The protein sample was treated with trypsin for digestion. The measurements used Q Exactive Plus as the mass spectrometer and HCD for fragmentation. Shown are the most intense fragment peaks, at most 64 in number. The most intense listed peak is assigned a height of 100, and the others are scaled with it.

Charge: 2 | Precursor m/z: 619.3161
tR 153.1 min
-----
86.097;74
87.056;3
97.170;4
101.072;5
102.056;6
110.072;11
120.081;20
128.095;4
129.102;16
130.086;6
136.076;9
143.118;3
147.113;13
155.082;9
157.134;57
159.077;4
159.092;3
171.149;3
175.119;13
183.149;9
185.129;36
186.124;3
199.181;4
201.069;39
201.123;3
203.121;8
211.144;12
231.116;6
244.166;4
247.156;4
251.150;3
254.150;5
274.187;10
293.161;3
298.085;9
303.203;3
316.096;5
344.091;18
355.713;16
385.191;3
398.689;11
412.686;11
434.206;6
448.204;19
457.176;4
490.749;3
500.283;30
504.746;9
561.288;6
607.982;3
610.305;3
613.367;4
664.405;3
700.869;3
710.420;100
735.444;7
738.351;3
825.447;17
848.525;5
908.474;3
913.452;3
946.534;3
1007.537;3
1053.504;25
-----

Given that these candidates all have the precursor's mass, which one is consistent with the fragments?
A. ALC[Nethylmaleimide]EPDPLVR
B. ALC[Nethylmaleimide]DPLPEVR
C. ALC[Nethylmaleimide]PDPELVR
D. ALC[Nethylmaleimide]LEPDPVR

Final answer: B, ALC[Nethylmaleimide]DPLPEVR. The b and y ions that match come to 5 for A, 10 for B, 6 for C and 5 for D.

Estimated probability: 0.99
Ion assignments: 86.097 -> L/I immonium | 102.056 -> E immonium | 157.134 -> a2 | 175.119 -> y1 | 183.149 -> int PL-CO | 185.129 -> b2 | 211.144 -> int PL | 274.187 -> y2 | 316.096 -> int C[Nethylmaleimide]D-CO | 344.091 -> int C[Nethylmaleimide]D | 355.713 -> y6++ | 385.191 -> a3 | 457.176 -> int LC[Nethylmaleimide]D | 500.283 -> y4 | 610.305 -> p-H2O++ | 613.367 -> y5 | 710.420 -> y6 | 738.351 -> b6 | 825.447 -> y7 | 1053.504 -> y8